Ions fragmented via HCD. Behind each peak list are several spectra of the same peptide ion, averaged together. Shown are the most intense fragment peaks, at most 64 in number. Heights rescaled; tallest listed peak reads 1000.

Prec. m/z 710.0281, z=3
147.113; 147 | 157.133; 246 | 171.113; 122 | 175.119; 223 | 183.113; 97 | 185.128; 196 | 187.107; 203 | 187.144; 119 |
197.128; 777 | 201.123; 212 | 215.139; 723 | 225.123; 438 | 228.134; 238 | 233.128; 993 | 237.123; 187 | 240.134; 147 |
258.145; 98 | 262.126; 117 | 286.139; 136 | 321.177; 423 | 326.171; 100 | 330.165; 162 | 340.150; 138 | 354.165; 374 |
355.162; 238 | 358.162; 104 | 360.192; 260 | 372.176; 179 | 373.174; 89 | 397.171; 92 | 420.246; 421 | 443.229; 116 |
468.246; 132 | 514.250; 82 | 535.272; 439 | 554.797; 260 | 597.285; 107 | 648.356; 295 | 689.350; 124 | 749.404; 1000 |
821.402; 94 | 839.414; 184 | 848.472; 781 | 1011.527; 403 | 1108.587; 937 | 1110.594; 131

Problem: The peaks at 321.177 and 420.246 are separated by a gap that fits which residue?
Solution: The distance between the peaks is 99.069, which fits the residue mass of valine (V), 99.068.

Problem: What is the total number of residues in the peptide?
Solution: 19 residues long.

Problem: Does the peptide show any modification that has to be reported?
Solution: Nope.

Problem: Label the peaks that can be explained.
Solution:
* 147.113 = y1 +K
* 321.177 = y3 +SS
* 420.246 = y4 +V
* 535.272 = y5 +D
* 648.356 = y6 +I
* 749.404 = y7 +T
* 848.472 = y8 +V
* 1011.527 = y9 +Y
* 1108.587 = y10 +P
* 554.797 = y10 2+
* 372.176 = b3 +EIE
* 225.123 = b2-H2O
* 354.165 = b3-H2O
* 839.414 = b8-H2O
* 215.139 = a2
* 183.113 = internal-VT-H2O
* 187.107 = internal-VS
* 201.123 = internal-VT
* 240.134 = internal-GVT-H2O
* 258.145 = internal-GVT
* 286.139 = internal-LDG
* 330.165 = internal-TID
* 340.150 = internal-ELD-H2O
* 358.162 = internal-ELD
* 360.192 = internal-PYV
* 373.174 = internal-DGVT
* 689.350 = internal-PYVTID

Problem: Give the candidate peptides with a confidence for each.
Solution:
1) EIELDGVTYPYVTIDVSSK (99%)

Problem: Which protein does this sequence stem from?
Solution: Large ribosomal subunit protein bL31B (ykgM, P0A7N1), residues 34 to 52.

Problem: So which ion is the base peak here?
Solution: The signal at m/z 749.404 is annotated y7: the last 7 residues (TIDVSSK), charge 1+.

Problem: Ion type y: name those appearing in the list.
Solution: y1, y3, y4, y5, y6, y7, y8, y9 and y10.